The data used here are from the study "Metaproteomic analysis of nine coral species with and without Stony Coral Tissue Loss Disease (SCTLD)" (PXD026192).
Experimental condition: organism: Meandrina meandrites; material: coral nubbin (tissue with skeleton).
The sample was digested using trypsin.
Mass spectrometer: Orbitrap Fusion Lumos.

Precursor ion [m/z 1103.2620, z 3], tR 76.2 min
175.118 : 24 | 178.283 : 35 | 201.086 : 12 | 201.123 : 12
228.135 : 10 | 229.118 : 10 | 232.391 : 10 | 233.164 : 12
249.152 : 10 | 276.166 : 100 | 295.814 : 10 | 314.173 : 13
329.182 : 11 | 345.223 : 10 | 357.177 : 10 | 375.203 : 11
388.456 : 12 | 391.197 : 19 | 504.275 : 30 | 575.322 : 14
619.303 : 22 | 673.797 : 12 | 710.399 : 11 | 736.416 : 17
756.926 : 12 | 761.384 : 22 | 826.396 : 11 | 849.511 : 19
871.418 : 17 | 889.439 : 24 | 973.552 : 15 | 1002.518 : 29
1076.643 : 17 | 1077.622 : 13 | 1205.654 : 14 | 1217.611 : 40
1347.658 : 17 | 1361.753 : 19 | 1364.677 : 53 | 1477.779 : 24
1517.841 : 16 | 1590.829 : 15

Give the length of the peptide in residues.
30 residues in total.

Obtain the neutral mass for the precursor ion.
3306.764 Da, from (m/z − 1.00728) × 3.

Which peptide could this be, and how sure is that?
LFQPHLINIEGVGVAELLFNTIQAADIDTR
Conf.: 0.99

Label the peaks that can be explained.
175.118 = y1; 201.086 = int AE; 201.123 = int DI-CO; 228.135 = int IN; 229.118 = int DI; 233.164 = a2; 276.166 = y2; 329.182 = int NTI; 357.177 = int NIE; 375.203 = int LFN; 391.197 = y3; 504.275 = y4; 619.303 = y5; 736.416 = b6; 761.384 = y7; 849.511 = b7; 871.418 = y8-H2O; 889.439 = y8; 1002.518 = y9; 1076.643 = b9; 1205.654 = b10; 1217.611 = y11; 1347.658 = y12-NH3; 1361.753 = b12; 1364.677 = y12; 1477.779 = y13; 1517.841 = b14; 1590.829 = y14

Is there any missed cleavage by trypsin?
Count: 0.

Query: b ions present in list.
b6, b7, b9, b10, b12 and b14.